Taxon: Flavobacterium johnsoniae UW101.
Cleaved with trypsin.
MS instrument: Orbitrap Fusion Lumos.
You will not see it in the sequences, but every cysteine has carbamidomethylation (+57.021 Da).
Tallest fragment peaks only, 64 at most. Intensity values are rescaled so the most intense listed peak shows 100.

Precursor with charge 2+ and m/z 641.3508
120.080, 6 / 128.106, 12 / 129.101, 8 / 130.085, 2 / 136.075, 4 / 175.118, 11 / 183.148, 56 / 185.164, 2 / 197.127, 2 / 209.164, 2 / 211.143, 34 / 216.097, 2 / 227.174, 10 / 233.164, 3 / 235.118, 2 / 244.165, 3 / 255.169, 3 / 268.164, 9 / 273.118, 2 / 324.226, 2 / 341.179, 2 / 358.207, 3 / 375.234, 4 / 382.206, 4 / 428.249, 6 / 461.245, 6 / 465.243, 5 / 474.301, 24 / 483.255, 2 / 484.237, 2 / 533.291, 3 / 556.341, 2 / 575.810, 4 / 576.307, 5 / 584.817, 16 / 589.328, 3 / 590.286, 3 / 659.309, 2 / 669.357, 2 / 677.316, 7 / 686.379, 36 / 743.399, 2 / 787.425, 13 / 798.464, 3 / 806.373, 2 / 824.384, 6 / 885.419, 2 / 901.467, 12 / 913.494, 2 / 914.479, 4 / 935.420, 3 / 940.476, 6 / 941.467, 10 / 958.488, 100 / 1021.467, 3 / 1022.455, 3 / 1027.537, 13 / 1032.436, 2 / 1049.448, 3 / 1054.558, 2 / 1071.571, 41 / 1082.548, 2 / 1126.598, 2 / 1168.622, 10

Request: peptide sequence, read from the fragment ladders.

The 2+ precursor at m/z 641.3508 corresponds to a neutral mass of 1280.687 Da.

Reading the y ions from the C-terminus, with water plus a proton (19.018) as the start:
y1 175.118: +156.100 = R
y3 375.234: +200.116 = maybe L/I + S, or T + V; order not shown
y4 474.301: +99.067 = V
y5 589.328: +115.027 = D
y6 686.379: +97.051 = P
y7 787.425: +101.046 = T
y8 901.467: +114.042 = N
y9 958.488: +57.021 = G
y10 1071.571: +113.083 = L/I
y11 1168.622: +97.051 = P
From the final y ion to the whole peptide (MH+): 113.07 = L/I

b series read N-terminus first; origin at a proton (1.007):
b2 211.143: +210.136 = maybe L/I + P; order not shown
b3 324.226: +113.083 = L/I

These steps get as far as LPLGNTPDV[200.116]R, leaving the gaps open. Each L may be isoleucine.

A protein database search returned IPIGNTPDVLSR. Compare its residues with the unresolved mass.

200.116 Da is LS, whose residues add up to 200.116.
Calculated mass 1280.709 Da; observed 1280.687 Da.

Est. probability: 0.90
Assigned peaks: {"175.118": "y1", "183.148": "a2", "211.143": "b2", "216.097": "internal-NT", "268.164": "internal-PIG", "273.118": "internal-GNT", "324.226": "b3", "358.207": "y3-NH3", "375.234": "y3", "382.206": "internal-PIGN", "474.301": "y4", "483.255": "internal-PIGNT", "575.810": "y11-H2O++", "576.307": "y11-NH3++", "584.817": "y11++", "589.328": "y5", "669.357": "y6-NH3", "686.379": "y6", "787.425": "y7", "901.467": "y8", "940.476": "y9-H2O", "941.467": "y9-NH3", "958.488": "y9", "1071.571": "y10", "1168.622": "y11"}